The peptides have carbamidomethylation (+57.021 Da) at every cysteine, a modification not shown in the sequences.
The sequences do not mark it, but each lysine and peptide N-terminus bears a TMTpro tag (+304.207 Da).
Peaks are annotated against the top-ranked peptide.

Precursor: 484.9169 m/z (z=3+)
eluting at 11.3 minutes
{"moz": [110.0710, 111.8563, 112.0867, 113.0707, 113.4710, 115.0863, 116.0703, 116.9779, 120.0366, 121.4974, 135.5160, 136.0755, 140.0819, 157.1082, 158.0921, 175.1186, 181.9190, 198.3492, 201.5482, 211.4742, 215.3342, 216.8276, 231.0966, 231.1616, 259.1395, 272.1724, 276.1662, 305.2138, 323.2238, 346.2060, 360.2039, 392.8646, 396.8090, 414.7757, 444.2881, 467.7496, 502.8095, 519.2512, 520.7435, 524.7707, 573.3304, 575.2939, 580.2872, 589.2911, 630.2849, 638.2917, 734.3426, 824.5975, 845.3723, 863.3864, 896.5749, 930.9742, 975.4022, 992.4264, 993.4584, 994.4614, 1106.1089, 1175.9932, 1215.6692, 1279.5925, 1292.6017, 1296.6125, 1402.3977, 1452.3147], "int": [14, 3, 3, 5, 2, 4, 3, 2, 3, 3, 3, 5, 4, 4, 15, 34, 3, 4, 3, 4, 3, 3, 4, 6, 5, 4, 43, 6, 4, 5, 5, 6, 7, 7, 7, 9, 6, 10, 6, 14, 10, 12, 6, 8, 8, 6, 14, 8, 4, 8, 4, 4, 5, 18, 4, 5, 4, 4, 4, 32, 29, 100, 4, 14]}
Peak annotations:
175.1186 y1
276.1662 y2
519.2512 y4
734.3426 y6
863.3864 y7
992.4264 y8
231.1616 b1^2+
360.2039 b3^2+
467.7496 b5^2+
524.7707 b6^2+
589.2911 b7^2+
157.1082 y1-18
158.0921 y1-17
259.1395 y2-17
630.2849 y5-17
845.3723 y7-18
975.4022 y8-17
573.3304 b2-17
580.2872 b7-18^2+
112.0867 R-17 immonium
305.2138 whole tag
Candidate peptides:
#1 REESQNETR, almost certain, 99%
Mods: only the fixed ones
Molecular formula: C51[13C]7H98N18[15N]2O23
Precursor error: -0.0 ppm
Intensity explained: 39%
Bonds covered: 7 of 8
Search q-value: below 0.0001
Protein match: Liprin-alpha 1 (Ppfia1, B8QI33)
Species: Mus musculus
Measured neutral mass: 1451.729 Da

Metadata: The material is from Mus musculus. Sample conditions: material: chondrocytes; extract: total protein (unenriched); fraction: 06. Proteolysis was carried out with trypsin. What were the spectra measured on? Orbitrap Fusion Lumos.